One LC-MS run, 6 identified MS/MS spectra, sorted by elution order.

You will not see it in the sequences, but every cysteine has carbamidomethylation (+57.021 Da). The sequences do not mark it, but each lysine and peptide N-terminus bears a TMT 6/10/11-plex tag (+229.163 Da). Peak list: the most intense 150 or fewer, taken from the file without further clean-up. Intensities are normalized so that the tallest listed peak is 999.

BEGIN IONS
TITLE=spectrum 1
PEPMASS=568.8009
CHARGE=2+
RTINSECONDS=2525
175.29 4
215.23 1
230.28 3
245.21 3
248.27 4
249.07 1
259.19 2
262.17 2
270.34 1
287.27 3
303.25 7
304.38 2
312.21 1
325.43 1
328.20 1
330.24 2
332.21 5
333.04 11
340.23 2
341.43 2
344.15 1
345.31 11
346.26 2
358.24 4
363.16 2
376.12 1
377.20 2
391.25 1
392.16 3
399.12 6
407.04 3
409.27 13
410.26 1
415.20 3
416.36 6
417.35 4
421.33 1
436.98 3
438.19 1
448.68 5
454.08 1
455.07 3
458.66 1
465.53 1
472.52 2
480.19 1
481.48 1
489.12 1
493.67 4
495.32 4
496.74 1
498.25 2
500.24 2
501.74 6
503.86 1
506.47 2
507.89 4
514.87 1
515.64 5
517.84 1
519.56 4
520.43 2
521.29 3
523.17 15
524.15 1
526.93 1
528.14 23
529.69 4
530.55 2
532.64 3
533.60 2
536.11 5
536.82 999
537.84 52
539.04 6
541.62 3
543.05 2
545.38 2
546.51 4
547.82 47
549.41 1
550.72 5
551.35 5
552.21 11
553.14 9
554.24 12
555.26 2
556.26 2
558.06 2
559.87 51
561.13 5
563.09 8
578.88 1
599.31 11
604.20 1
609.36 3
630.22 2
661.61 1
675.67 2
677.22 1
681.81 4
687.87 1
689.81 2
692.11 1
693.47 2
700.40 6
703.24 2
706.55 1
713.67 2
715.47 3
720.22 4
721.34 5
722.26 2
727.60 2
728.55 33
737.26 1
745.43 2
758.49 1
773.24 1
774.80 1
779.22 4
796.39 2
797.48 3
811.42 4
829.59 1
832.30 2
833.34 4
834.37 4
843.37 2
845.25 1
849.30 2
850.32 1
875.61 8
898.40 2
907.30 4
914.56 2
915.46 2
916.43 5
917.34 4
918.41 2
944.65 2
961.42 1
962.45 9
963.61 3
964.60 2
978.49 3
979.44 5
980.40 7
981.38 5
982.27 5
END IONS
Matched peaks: 528.14 -> b4, 728.55 -> b6 +AE, 559.87 -> parent-H2O++
Sequences that fit: {"GAGLAEM(+15.99)SR": "probable, 90%"}
PTMs: oxidation on M7; Theoretical neutral mass: 1135.5858 Da; Explained intensity: 6%; Bonds covered: 2 of 8; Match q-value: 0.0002; Precursor neutral mass: 1135.587 Da; Stretches of unproven order: G1-L4, A5-E6, M7-R9

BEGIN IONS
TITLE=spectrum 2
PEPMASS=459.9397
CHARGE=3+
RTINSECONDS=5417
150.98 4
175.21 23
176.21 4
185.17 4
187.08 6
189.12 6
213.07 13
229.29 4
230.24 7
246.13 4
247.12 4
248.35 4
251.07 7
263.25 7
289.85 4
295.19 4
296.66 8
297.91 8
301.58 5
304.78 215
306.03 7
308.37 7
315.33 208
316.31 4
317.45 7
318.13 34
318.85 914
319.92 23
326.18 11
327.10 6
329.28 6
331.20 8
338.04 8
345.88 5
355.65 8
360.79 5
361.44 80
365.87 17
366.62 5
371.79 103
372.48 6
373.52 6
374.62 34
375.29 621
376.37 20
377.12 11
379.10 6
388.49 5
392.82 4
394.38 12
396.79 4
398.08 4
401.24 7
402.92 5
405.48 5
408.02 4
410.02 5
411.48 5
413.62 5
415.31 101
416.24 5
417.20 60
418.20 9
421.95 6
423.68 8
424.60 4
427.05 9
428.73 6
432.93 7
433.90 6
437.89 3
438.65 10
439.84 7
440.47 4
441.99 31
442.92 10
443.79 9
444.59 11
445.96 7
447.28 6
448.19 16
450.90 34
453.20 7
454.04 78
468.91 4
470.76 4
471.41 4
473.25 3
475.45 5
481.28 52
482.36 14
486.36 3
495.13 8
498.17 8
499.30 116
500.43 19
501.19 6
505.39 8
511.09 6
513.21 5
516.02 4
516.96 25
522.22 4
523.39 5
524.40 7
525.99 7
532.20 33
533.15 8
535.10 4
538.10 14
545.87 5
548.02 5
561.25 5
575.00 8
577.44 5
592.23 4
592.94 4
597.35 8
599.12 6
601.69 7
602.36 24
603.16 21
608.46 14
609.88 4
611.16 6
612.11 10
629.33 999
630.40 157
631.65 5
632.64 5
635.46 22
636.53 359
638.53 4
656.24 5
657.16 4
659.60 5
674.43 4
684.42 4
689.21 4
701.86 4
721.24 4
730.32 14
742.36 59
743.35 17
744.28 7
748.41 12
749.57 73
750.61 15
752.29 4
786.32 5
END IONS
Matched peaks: 175.21 -> y1 +R, 417.20 -> y3 +LE, 532.20 -> y4 +D, 629.33 -> y5 +P, 315.33 -> y5++, 742.36 -> y6 +L, 371.79 -> y6++, 499.30 -> b3 +VLG, 636.53 -> b4 +H, 318.85 -> b4++, 749.57 -> b5 +L, 375.29 -> b5++, 602.36 -> b9++, 454.04 -> parent-H2O+++, 418.20 -> y3 isotope, 500.43 -> b3 isotope, 533.15 -> y4 isotope, 630.40 -> y5 isotope, 743.35 -> y6 isotope, 750.61 -> b5 isotope
Sequences that fit: {"VLGHLPDLER": "confident, 99%"}
PTMs: only the fixed ones; Theoretical neutral mass: 1376.7979 Da; Explained intensity: 73%; Bonds covered: 6 of 9; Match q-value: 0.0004; Precursor neutral mass: 1376.797 Da; Stretches of unproven order: V1-G3, L8-E9

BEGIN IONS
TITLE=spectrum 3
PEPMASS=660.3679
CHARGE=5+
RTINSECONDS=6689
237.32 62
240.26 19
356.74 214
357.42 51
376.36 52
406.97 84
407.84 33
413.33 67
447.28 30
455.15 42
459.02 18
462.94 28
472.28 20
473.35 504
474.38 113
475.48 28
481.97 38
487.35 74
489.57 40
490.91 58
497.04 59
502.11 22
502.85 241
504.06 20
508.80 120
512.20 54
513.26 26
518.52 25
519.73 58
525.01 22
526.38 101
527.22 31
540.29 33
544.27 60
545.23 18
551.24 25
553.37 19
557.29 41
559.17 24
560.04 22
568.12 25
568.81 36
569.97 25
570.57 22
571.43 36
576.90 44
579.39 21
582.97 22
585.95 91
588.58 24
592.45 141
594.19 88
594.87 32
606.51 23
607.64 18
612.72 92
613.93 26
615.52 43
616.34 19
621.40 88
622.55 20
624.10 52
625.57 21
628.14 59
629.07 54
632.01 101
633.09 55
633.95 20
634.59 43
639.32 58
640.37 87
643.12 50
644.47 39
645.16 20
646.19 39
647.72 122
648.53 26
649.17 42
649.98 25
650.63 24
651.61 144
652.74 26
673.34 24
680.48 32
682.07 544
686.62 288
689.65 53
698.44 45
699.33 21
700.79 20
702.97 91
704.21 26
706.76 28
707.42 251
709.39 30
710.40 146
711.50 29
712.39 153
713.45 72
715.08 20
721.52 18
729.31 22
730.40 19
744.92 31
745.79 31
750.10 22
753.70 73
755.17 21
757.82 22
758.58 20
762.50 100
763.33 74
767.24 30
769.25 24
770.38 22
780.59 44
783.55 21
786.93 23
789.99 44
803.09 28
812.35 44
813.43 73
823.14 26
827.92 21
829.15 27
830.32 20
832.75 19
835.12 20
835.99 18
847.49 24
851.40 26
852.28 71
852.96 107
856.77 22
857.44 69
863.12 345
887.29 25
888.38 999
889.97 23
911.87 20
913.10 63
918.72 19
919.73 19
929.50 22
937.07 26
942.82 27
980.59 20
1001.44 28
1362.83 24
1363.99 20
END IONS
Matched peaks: 376.36 -> y1 +K, 473.35 -> y2 +P, 544.27 -> y3 +A, 712.39 -> y5 +PA, 356.74 -> y5++, 813.43 -> y6 +T, 585.95 -> y10++, 621.40 -> y11++ +A, 762.50 -> y14++ +PNA, 1362.83 -> b8, 682.07 -> b8++, 852.96 -> b11++ +PPF, 888.38 -> b12++ +A, 526.38 -> y3-H2O, 474.38 -> y2 isotope, 527.22 -> y3-H2O isotope, 545.23 -> y3 isotope, 713.45 -> y5 isotope, 1363.99 -> b8 isotope
Sequences that fit: {"KFEDEGVVPPFAPNAAGTAQTPAAPK": "confident, 99%"}
PTMs: only the fixed ones; Theoretical neutral mass: 3296.8014 Da; Explained intensity: 36%; Bonds covered: 10 of 25; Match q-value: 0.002; Precursor neutral mass: 3296.803 Da; Stretches of unproven order: K1-V8, P9-F11, P13-A15, G17-Q20, P22-A23

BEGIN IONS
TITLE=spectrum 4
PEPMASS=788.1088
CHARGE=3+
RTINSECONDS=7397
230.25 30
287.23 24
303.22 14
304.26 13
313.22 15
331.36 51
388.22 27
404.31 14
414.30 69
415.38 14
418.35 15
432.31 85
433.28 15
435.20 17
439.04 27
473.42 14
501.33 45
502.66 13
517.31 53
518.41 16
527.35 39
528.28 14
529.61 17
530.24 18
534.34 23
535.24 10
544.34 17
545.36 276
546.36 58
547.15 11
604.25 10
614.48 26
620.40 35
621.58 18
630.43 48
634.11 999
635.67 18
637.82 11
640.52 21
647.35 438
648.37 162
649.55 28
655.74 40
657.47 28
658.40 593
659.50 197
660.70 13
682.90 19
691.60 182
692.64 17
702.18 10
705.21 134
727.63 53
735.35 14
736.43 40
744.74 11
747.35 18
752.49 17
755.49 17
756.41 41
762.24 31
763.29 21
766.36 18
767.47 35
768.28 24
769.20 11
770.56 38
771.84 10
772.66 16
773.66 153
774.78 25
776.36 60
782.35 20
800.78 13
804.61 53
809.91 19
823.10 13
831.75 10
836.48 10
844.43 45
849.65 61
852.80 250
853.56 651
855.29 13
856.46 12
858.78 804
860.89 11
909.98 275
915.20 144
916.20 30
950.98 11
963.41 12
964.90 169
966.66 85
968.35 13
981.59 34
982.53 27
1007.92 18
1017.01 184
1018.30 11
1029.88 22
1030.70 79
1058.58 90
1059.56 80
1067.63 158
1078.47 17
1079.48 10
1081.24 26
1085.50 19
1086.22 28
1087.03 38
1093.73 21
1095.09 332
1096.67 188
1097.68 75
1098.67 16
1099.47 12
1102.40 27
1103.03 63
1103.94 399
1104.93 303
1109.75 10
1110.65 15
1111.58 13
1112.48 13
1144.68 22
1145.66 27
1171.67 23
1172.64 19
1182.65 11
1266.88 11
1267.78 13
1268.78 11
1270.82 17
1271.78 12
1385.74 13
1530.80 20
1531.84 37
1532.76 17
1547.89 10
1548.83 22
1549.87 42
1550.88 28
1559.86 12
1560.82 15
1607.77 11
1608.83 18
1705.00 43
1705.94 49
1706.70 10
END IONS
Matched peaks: 534.34 -> y4, 647.35 -> y5 +I, 634.11 -> y8++ +KFD, 691.60 -> y9++ +D, 804.61 -> y11++ +PE, 1705.00 -> y12 +P, 852.80 -> y12++, 909.98 -> y13++ +L, 1017.01 -> y15++ +TI, 331.36 -> b1 +T, 432.31 -> b2 +T, 545.36 -> b3 +I, 658.40 -> b4 +L, 981.59 -> b7 +PPE, 1096.67 -> b8 +D, 858.78 -> b11++ +KFD, 915.20 -> b12++ +I, 964.90 -> b13++ +V, 1095.09 -> b15++ +ME, 287.23 -> y2-NH3, 414.30 -> b2-H2O, 527.35 -> b3-H2O, 640.52 -> b4-H2O, 849.65 -> b11-H2O++, 415.38 -> b2-H2O isotope, 433.28 -> b2 isotope, 528.28 -> b3-H2O isotope, 535.24 -> y4 isotope, 546.36 -> b3 isotope, 648.37 -> y5 isotope, 659.50 -> b4 isotope, 982.53 -> b7 isotope, 1097.68 -> b8 isotope, 1705.94 -> y12 isotope
Sequences that fit: {"TTILPPEDKFDIVMER": "confident, 99%"}
PTMs: only the fixed ones; Theoretical neutral mass: 2361.3020 Da; Explained intensity: 58%; Bonds covered: 11 of 15; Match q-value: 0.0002; Precursor neutral mass: 2361.305 Da; Stretches of unproven order: P6-E7, K9-D11, M14-E15

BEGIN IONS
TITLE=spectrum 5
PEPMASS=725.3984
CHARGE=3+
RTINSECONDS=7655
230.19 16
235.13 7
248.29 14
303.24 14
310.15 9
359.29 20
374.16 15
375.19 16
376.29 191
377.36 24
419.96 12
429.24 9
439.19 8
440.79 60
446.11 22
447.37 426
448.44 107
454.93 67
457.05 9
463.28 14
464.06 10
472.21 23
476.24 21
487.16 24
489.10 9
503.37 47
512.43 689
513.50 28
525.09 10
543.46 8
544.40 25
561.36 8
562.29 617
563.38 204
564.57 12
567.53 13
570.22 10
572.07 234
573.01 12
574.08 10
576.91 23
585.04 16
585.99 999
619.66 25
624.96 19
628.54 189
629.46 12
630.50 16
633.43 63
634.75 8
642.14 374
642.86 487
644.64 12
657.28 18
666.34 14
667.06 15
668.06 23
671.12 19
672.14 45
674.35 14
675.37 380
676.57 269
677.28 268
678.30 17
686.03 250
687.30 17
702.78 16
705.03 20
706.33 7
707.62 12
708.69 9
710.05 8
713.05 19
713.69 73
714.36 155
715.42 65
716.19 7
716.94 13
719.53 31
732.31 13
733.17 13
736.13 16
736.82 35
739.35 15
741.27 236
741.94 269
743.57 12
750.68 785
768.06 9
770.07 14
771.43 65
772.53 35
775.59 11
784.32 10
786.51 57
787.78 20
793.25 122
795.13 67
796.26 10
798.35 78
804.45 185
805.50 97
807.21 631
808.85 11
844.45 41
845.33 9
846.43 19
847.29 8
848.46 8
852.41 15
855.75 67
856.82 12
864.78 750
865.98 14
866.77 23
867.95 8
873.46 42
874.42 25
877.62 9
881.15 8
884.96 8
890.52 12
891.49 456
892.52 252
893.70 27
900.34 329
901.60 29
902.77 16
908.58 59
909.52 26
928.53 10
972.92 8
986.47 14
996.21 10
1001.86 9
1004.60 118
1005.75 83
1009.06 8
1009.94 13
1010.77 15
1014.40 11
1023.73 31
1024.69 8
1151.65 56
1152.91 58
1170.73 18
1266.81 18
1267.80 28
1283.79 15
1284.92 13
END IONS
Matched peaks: 376.29 -> y1 +K, 447.37 -> y2 +A, 562.29 -> y3 +D, 675.37 -> y4 +L, 804.45 -> y5 +E, 891.49 -> y6 +S, 1004.60 -> y7 +L, 1151.65 -> y8 +F, 472.21 -> b2 +EL, 714.36 -> b4 +LE, 771.43 -> b5 +G, 454.93 -> b6++ +H, 512.43 -> b7++ +D, 585.99 -> b8++ +F, 642.14 -> b9++ +L, 686.03 -> b10++ +S, 750.68 -> b11++ +E, 807.21 -> b12++ +L, 864.78 -> b13++ +D, 900.34 -> b14++ +A, 544.40 -> y3-H2O, 873.46 -> y6-H2O, 741.27 -> b11-H2O++, 377.36 -> y1 isotope, 448.44 -> y2 isotope, 563.38 -> y3 isotope, 715.42 -> b4 isotope, 772.53 -> b5 isotope, 805.50 -> y5 isotope, 892.52 -> y6 isotope, 1005.75 -> y7 isotope
Sequences that fit: {"ELLEGHDFLSELDAK": "confident, 99%"}
PTMs: only the fixed ones; Theoretical neutral mass: 2173.1672 Da; Explained intensity: 68%; Bonds covered: 12 of 14; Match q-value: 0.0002; Precursor neutral mass: 2173.173 Da; Stretches of unproven order: E1-L2, L3-E4

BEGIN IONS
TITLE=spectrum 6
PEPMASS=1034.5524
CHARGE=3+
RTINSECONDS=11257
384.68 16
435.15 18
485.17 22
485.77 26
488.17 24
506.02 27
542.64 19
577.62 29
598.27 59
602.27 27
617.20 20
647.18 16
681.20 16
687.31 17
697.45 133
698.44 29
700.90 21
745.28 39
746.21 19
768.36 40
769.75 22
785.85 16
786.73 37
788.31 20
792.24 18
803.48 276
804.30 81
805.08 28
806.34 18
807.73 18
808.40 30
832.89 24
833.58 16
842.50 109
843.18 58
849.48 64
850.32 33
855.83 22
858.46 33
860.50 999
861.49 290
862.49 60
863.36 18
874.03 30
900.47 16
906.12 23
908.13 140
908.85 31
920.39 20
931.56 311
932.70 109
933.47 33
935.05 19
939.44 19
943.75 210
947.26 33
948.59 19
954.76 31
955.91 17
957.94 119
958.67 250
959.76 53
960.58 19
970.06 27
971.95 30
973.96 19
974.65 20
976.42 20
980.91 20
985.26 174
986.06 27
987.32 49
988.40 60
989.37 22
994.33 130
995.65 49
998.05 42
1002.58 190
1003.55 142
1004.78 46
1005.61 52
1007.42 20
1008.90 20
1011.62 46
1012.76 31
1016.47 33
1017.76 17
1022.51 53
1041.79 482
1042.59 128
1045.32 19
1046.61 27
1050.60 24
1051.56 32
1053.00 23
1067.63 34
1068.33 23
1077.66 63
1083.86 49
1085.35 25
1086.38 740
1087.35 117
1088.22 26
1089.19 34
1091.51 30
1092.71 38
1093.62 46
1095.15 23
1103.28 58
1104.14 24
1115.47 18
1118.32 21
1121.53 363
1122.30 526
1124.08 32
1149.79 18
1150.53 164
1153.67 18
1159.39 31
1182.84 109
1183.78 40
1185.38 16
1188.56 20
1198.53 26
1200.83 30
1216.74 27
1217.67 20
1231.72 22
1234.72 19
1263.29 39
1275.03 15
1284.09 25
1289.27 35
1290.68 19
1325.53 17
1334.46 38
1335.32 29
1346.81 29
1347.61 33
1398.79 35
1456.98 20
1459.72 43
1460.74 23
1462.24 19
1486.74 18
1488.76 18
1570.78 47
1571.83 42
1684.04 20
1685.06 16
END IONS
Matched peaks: 803.48 -> y7, 860.50 -> y8 +G, 931.56 -> y9 +A, 1002.58 -> y10 +A, 1216.74 -> y12 +TL, 697.45 -> b5, 954.76 -> b8 +AGE, 1182.84 -> b10 +EV, 1398.79 -> b12 +TD, 1570.78 -> b14 +GD, 1684.04 -> b15 +L, 908.13 -> b16++ +M, 943.75 -> b17++ +A, 994.33 -> b18++ +T, 1050.60 -> b19++ +L, 1086.38 -> b20++ +A, 1121.53 -> b21++ +A, 1150.53 -> b22++ +G, 985.26 -> b18-H2O++, 1041.79 -> b19-H2O++, 842.50 -> b15++ or y8-H2O, 698.44 -> b5 isotope, 804.30 -> y7 isotope, 861.49 -> y8 isotope, 932.70 -> y9 isotope, 955.91 -> b8 isotope, 1003.55 -> y10 isotope, 1183.78 -> b10 isotope, 1217.67 -> y12 isotope, 1571.83 -> b14 isotope, 1685.06 -> b15 isotope
Sequences that fit: {"AALLVAGEEVTDGDLMATLAAGPEAAFLR": "confident, 99%"}
PTMs: only the fixed ones; Theoretical neutral mass: 3100.6317 Da; Explained intensity: 55%; Bonds covered: 13 of 28; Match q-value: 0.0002; Precursor neutral mass: 3100.635 Da; Stretches of unproven order: A1-V5, A6-E8, E9-V10, T11-D12, G13-D14, P23-R29

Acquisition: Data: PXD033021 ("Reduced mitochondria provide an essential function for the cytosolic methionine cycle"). The sample analysed here came from Paratrimastix pyriformis. Sample details: material: cells; tmt channels: differential centrifugation subcellular fractions (LOPIT). Enzymatic digestion was performed using trypsin. Fragmentation: CID; instrument: Orbitrap Fusion. Expect fragment mass errors of up to 0.5 m/z.